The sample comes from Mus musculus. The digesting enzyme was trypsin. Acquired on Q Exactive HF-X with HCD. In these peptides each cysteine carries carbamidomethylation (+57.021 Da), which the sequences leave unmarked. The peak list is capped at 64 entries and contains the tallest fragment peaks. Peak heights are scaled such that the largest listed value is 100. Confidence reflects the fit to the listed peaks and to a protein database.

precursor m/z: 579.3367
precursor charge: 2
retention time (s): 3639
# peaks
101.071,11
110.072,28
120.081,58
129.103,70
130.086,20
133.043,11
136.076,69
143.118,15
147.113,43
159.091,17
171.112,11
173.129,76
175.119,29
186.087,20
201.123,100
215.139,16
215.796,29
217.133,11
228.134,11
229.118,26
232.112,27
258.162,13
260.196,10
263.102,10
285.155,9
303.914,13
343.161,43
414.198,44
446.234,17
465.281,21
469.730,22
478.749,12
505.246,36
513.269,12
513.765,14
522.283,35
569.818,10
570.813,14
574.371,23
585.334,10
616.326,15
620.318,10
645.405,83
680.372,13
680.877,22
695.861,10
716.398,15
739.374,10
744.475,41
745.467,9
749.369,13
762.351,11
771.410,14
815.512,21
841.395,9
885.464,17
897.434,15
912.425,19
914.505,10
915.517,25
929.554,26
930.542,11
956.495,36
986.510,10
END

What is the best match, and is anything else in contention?
DINAVAASLRK
P(correct): 99%
Lower-ranked matches: none

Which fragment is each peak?
y1-H2O: 129.10
y1-NH3: 130.09
y1: 147.11
a2: 201.12
b2: 229.12
internal NAV: 285.16
b3: 343.16
b4: 414.20
y9^2: 465.28
b5: 513.27
y5: 574.37
y6: 645.41
y7: 744.48
y8: 815.51
y9: 929.55

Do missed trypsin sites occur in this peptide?
n = 1; after R10.

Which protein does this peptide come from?
eIF5-mimic protein 2 (Bzw1, Q9CQC6), residues 198 to 208.